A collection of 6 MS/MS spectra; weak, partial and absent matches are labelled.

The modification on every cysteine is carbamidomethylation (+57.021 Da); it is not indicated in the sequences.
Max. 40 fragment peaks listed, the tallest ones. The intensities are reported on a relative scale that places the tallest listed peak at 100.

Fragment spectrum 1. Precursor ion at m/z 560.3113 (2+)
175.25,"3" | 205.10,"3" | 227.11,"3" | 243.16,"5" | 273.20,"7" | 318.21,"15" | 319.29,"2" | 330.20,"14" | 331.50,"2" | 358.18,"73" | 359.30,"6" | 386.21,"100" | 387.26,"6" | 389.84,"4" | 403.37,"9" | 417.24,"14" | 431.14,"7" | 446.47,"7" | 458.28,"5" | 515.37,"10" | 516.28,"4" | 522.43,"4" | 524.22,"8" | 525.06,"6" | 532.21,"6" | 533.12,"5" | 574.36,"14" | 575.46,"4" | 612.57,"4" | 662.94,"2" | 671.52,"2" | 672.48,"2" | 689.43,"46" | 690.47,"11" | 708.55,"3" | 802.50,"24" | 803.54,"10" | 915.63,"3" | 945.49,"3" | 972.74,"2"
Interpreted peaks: y_1 175.25 | y_3 359.30 | y_4 446.47 | y_5 574.36 | y_6 689.43 | y_7 802.50 | y_8 915.63 | y_8²⁺ 458.28 | y_9 972.74 | b_2 205.10 | b_3 318.21 | b_9 945.49 | y_6-H2O 671.52 | a_4 403.37 | y_5+i 575.46 | y_6+i 690.47 | y_7+i 803.54
First choice: FGLLDQSAIR (0.99)

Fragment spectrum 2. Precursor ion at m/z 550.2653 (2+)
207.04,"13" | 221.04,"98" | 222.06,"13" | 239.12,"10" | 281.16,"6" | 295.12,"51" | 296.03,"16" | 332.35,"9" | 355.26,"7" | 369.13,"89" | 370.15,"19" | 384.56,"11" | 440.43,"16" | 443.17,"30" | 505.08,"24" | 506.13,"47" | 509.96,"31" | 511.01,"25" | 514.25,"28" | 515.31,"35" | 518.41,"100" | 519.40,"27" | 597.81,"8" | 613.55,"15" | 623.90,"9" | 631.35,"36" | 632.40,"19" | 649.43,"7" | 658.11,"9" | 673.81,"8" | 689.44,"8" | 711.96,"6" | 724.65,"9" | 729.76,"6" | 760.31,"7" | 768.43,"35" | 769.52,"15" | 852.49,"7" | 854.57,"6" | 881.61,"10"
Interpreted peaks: y_5 631.35 | y_6 768.43 | y_7 881.61 | b_3 332.35 | b_6 689.44 | b_7 852.49 | y_5+i 632.40 | y_6+i 769.52
First choice: M(+15.99)ALHGYYTK (0.90)

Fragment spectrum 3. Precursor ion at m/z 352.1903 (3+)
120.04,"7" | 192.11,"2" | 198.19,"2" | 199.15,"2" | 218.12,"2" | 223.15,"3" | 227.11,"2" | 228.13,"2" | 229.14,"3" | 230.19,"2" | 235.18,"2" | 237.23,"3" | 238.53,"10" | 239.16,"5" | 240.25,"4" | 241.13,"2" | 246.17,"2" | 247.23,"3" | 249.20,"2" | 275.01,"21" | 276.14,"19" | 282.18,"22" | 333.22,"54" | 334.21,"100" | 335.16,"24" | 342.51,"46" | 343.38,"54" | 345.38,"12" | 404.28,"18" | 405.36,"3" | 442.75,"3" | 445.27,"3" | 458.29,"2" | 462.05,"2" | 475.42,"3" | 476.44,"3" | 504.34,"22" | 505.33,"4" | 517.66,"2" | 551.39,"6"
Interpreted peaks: y_3 404.28 | y_4 551.39 | b_4 504.34 | imm(F) 120.04 | y_3+i 405.36 | b_4+i 505.33
First choice: KFDIFQEK (0.50)

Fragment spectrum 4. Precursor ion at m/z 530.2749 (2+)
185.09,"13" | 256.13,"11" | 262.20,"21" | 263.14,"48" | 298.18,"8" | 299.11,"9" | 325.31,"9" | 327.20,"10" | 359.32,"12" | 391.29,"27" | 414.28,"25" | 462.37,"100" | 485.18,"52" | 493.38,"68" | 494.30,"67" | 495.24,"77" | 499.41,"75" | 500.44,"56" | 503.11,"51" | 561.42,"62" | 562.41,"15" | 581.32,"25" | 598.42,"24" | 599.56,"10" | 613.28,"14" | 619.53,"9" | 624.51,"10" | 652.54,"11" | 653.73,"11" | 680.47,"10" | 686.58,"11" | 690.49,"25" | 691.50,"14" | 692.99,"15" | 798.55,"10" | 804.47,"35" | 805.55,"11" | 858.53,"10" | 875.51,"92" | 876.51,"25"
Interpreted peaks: y_2 262.20 | y_3 391.29 | y_4 462.37 | y_5 561.42 | y_6 690.49 | y_7 804.47 | y_8 875.51 | y_9²⁺ 495.24 | b_2 185.09 | b_3 256.13 | b_5 499.41 | b_6 598.42 | b_8 798.55 | y_8-NH3 858.53 | b_6-NH3 581.32 | y_5+i 562.41 | b_6+i 599.56 | y_6+i 691.50 | y_7+i 805.55 | y_8+i 876.51
First choice: AIANEVAESR (0.99)

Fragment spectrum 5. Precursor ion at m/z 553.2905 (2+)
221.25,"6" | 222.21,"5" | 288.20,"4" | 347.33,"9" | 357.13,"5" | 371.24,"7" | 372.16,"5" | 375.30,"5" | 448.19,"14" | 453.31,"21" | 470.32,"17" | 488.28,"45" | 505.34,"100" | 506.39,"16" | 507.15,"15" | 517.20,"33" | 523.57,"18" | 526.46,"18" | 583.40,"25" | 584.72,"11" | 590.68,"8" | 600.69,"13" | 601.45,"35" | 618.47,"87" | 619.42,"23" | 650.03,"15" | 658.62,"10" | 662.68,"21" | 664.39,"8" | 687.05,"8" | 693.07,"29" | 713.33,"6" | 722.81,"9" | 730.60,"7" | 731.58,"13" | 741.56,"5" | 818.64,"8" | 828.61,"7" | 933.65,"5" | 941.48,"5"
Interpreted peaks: y_3 347.33 | y_5 505.34 | y_6 618.47 | y_7 731.58 | y_8 818.64 | y_9 933.65 | b_3 288.20 | b_4 375.30 | b_5 488.28 | b_6 601.45 | b_4-H2O 357.13 | b_5-H2O 470.32 | b_6-H2O 583.40 | b_8-H2O 741.56 | b_10-H2O 941.48 | y_5+i 506.39 | y_6+i 619.42
First choice: GDDSLLGTTVK (0.99)

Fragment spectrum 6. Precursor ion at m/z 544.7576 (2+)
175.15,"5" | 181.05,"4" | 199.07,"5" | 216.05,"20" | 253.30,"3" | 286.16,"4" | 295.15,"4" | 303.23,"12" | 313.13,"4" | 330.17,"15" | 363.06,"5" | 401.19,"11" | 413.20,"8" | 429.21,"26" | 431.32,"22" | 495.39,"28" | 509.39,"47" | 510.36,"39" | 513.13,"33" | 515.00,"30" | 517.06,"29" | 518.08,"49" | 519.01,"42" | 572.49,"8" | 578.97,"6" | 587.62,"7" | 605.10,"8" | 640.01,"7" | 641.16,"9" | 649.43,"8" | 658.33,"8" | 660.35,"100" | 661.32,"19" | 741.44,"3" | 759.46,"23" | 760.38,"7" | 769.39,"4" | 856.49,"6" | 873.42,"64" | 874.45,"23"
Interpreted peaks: y_1 175.15 | y_2 303.23 | y_3 431.32 | y_5 660.35 | y_6 759.46 | y_7 873.42 | b_2 216.05 | b_3 330.17 | b_4 429.21 | b_6 658.33 | y_2-NH3 286.16 | y_3-H2O 413.20 | y_6-H2O 741.44 | y_7-NH3 856.49 | b_2-NH3 199.07 | b_3-NH3 313.13 | b_7-NH3 769.39 | y_5+i 661.32 | y_6+i 760.38 | y_7+i 874.45
First choice: SQNVNDQQR (0.99)

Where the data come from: Organism of origin: Arabidopsis thaliana. enzyme=trypsin. Spectra from LTQ Orbitrap Velos. Fragment tolerance: 0.5 m/z.